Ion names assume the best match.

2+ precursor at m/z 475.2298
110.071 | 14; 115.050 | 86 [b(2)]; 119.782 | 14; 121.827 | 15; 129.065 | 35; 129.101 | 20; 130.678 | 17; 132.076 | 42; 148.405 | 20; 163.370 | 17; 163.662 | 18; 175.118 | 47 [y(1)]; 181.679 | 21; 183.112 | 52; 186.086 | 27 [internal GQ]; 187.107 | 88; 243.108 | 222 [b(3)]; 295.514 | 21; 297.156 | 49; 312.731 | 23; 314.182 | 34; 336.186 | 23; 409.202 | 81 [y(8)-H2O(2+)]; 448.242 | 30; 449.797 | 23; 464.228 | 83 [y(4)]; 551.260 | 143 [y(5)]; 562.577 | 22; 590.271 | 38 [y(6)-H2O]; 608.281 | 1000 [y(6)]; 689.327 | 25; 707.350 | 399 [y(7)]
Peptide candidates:
  GGQVGSASMR	confident, 99%
Mods: none
Elemental formula: C36H64N14O14S
Calculated monoisotopic mass: 948.4447 Da
Precursor error: +0.4 ppm
Explained intensity: 77%
Cleavages seen: 6 of 9
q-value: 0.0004
Precursor neutral mass: 948.445 Da
Residues whose order the peaks leave open: A7-M9

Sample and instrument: Organism of origin: Arabidopsis thaliana. The sample: material: leaf; extract: anti-GFP immunoprecipitate, on-bead tryptic digest. Digestion protease: trypsin. Recorded on LTQ Orbitrap.